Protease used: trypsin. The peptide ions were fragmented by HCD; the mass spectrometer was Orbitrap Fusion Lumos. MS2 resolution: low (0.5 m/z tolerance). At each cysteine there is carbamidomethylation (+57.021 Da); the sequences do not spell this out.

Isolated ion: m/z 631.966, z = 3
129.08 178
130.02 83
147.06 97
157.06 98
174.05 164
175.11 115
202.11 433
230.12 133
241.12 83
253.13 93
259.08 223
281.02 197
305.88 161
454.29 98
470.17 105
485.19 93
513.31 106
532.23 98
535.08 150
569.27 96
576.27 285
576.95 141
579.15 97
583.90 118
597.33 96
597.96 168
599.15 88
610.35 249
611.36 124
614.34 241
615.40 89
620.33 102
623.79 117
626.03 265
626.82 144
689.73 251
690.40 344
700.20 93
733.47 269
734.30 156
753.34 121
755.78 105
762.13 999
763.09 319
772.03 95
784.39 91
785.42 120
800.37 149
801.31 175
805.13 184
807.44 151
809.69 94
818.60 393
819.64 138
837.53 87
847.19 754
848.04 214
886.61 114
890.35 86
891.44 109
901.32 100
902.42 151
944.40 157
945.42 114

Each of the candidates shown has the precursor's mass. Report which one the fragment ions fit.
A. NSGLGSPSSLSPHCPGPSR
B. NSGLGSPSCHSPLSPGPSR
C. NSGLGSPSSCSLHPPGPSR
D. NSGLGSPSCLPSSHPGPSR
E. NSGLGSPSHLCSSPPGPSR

Option E: NSGLGSPSHLCSSPPGPSR.

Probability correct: 0.99
Fragment annotation: 513.31 y5, 610.35 y6 +P, 305.88 y6++, 784.39 y8 +SS, 944.40 y9 +C, 597.96 y11++ +HL, 733.47 y14++ +SPS, 762.13 y15++ +G, 818.60 y16++ +L, 847.19 y17++ +G, 890.35 y18++ +S, 202.11 b2 +NS, 259.08 b3 +G, 700.20 b8, 157.06 y1-H2O, 241.12 b3-H2O, 174.05 a2, 611.36 y6 M+1, 945.42 y9 M+1